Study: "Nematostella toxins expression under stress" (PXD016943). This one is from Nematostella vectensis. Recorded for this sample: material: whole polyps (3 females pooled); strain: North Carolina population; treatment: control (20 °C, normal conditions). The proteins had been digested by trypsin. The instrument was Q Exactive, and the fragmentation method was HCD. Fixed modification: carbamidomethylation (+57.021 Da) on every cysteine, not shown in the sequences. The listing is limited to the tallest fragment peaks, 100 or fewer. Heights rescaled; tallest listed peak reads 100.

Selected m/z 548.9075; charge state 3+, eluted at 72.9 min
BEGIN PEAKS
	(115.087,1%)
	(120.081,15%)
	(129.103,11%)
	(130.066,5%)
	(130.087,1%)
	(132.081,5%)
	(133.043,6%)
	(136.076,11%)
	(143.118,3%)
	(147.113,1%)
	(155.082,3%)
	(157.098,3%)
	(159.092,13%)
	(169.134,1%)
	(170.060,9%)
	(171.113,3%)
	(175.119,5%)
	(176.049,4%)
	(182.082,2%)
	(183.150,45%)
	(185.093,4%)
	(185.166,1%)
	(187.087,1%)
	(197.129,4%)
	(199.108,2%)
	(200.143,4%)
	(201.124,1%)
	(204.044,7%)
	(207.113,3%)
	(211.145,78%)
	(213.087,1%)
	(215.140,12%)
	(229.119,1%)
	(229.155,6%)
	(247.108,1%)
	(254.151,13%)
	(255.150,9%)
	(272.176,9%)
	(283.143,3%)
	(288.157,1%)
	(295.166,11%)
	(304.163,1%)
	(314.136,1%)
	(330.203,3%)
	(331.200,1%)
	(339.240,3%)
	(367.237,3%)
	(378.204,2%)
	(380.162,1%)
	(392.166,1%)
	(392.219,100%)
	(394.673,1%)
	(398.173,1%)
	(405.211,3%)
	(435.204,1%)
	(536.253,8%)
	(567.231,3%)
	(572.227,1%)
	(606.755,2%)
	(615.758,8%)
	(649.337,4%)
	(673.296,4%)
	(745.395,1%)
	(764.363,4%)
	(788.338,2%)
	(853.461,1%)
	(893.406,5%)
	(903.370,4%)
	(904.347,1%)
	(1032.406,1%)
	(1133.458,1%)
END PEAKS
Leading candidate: WLDPTEDDHMTER
Posterior probability: 90%
PTMs: none; Elemental formula: C69H101N19O26S; Calculated mass: 1643.6886 Da; Precursor mass error: +7.3 ppm; Intensity explained: 12%; Backbone bonds with an ion: 9 of 12; Residues the ladder does not order: W1-D3, D8-H9
Fragment matches:
imm W 159.09
a2 272.18
y10++ 615.76
y4 536.25
y1 175.12
y7 903.37
y9++ 567.23
y3 405.21
y10-H2O++ 606.76
y6 788.34
y9 1133.46
y8 1032.41
y2 304.16
y6++ 394.67